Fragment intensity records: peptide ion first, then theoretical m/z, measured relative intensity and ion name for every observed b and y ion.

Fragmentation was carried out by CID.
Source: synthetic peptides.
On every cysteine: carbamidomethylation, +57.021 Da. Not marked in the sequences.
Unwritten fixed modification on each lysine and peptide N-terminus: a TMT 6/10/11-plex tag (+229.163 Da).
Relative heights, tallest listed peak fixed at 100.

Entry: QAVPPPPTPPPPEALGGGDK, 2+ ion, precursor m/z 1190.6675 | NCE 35
358.23 2 b1
376.28 2 y1
429.27 7 b2
528.33 21 b3
585.32 1 y10++
625.39 1 b4
633.85 1 y11++
682.37 5 y12++
829.95 33 y15++
846.49 1 y7
878.48 7 y16++
927.00 100 y17++
1017.59 4 b8
1169.64 2 y10
1266.69 3 y11
1363.74 13 y12
1561.84 1 y14
1658.90 4 y15
1755.95 4 y16
1853.00 26 y17

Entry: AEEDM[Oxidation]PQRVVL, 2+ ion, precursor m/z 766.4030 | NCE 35
301.21 2 b1
430.25 6 b2
486.34 1 y4
559.29 7 b3
601.79 9 b8++
651.32 12 b9++
674.32 100 b4
700.86 30 b10++
711.45 8 y6
821.35 10 b5
858.49 52 y7
973.51 4 y8
1046.47 1 b7
1102.56 3 y9
1231.60 2 y10

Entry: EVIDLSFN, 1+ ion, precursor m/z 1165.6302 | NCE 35
359.21 7 b1
458.28 14 b2
571.37 19 b3
686.39 100 b4
799.48 56 b5
886.51 49 b6
1033.58 25 b7

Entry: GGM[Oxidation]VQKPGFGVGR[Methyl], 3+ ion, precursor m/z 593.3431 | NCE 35
189.13 6 y1
246.16 2 y2
287.19 3 b1
344.21 4 b2
345.22 3 y3
352.20 2 y7++
402.25 6 y4
491.25 6 b3
530.83 15 y8++
538.32 100 b6++
549.31 7 y5
586.85 5 b7++
594.86 1 y9++
606.34 5 y6
615.36 4 b8++
644.39 14 y10++
688.89 9 b9++
703.39 76 y7
717.40 13 b10++
718.38 12 b5
746.42 8 y12++
766.94 22 b11++
795.45 37 b12++
1060.65 2 y8

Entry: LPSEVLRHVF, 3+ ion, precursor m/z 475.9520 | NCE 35
166.09 6 y1
265.15 6 y2
279.66 1 y4++
336.20 4 y5++
343.25 5 b1
385.74 11 y6++
402.21 5 y3
440.31 2 b2
450.26 1 y7++
512.82 11 b7++
527.34 2 b3
542.30 2 y9++
558.31 8 y4
581.35 100 b8++
630.88 26 b9++
656.38 15 b4
671.40 11 y5
755.45 4 b5
770.47 3 y6

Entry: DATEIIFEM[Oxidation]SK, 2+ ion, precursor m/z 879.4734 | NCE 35
345.20 20 b1
376.28 10 y1
416.23 10 b2
463.31 20 y2
517.28 10 b3
610.34 10 y3
646.32 60 b4
739.39 10 y4
759.41 100 b5
886.45 20 y5
999.54 30 y6
1019.56 30 b7
1112.62 10 y7
1148.60 40 b8

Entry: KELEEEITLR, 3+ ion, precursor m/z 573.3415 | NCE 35
175.12 7 y1
288.20 2 y2
294.22 5 b1++
358.74 26 b2++
389.25 3 y3
415.28 13 b3++
479.80 32 b4++
502.33 23 y4
544.32 23 b5++
587.43 2 b1
608.84 100 b6++
631.38 13 y5
665.39 48 b7++
715.91 23 b8++
716.47 21 b2
760.42 14 y6
772.45 23 b9++
889.46 9 y7
1002.55 11 y8
1087.64 1 b5
1131.59 3 y9
1216.68 1 b6

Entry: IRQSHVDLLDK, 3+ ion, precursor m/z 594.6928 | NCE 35
376.28 25 y1
426.26 17 b5++
475.79 17 b6++
491.30 21 y2
533.30 100 b7++
578.33 4 y8++
604.39 12 y3
646.39 23 b9++
703.90 35 b10++
717.47 35 y4
832.50 12 y5
851.50 2 b5
931.57 4 y6

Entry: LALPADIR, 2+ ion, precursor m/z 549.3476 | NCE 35
175.12 7 y1
288.20 82 y2
343.25 9 b1
403.23 1 y3
414.29 10 b2
527.38 29 b3
571.32 9 y5
684.40 4 y6
695.47 3 b5
755.44 12 y7
810.49 100 b6
923.58 8 b7